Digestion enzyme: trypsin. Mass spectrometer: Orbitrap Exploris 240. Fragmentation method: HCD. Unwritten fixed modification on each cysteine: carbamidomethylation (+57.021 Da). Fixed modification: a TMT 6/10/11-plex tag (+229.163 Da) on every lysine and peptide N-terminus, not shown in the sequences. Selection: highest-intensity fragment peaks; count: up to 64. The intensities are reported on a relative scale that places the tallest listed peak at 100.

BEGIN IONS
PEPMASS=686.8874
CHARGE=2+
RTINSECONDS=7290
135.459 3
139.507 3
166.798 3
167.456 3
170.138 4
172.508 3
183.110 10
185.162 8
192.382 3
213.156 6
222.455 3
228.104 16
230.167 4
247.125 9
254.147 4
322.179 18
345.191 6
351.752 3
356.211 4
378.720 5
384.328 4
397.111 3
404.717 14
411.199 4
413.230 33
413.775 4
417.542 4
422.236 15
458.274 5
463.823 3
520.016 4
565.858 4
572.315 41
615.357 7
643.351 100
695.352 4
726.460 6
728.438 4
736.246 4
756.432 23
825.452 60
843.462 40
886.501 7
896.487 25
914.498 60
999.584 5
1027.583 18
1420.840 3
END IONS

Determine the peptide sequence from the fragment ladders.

Taking the precursor at m/z 686.8874 with its charge of 2+, we get a neutral mass of 1371.760 Da.

The b ions, taken from the N-terminus, build up from a proton (1.007):
b1 345.191: +344.184 = D with the terminal +229.16
b2 458.274: +113.083 = L/I
b3 572.315: +114.041 = N
b4 643.351: +71.036 = A
b5 756.432: +113.081 = L/I
b6 843.462: +87.030 = S
b7 914.498: +71.036 = A
b8 1027.583: +113.085 = L/I
From the final b ion to the full peptide (MH+, water subtracted): 327.17 = residues not identified by this step

From these steps alone: DLNALSAL(327.17 Da). L stands for leucine or isoleucine, which have the same mass.

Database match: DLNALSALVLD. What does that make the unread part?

327.17 Da is VLD, whose residues add up to 327.179.
Peptide mass: 1371.781 Da (calculated).

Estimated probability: 99%
Explained peaks: 643.351 -> b4, 914.498 -> b7, 825.452 -> b6-H2O, 572.315 -> b3, 843.462 -> b6, 896.487 -> b7-H2O, 756.432 -> b5, 1027.583 -> b8, 247.125 -> y2, 185.162 -> LV-CO internal, 886.501 -> a7, 615.357 -> a4, 345.191 -> b1, 213.156 -> LV internal, 458.274 -> b2, 999.584 -> a8, 728.438 -> a5, 230.167 -> cleaved tag